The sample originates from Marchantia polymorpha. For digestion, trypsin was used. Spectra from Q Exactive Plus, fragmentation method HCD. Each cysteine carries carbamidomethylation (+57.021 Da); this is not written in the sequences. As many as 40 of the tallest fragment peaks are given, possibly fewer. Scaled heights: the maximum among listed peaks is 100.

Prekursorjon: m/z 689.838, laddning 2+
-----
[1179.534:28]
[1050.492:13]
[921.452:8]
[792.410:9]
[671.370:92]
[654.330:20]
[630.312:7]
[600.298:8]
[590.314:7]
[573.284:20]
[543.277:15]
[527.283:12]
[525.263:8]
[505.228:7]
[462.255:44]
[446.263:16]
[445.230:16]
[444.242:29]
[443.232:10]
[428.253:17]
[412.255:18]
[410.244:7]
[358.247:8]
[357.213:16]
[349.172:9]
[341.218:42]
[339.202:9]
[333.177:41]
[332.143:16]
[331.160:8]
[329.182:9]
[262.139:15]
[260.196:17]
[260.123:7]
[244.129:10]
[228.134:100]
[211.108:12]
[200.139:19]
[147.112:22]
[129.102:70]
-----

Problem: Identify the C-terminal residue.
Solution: Lysine [K].

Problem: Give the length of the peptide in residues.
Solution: Residues: 12.

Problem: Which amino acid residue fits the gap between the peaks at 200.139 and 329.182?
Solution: Observed difference: 129.043. Matching residue: glutamate (E). Residue mass: 129.043.

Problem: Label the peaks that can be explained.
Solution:
y1 +K: 147.112
y2 +L: 260.196
y7: 792.410
y8 +E: 921.452
y9 +E: 1050.492
y10 +E: 1179.534
b2 +AK: 200.139
b3 +E: 329.182
y1-H2O: 129.102
y3-H2O: 357.213

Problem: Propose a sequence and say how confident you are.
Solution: AKEEETSQTDLK (near certain)

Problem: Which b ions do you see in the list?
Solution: b2 and b3.

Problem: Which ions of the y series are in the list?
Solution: y1, y2, y7, y8, y9 and y10.

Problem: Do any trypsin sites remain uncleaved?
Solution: 1, namely after K2.

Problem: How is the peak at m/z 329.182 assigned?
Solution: m/z: 329.182 | Ion: b3 | Description: the first 3 residues (AKE), charge 1+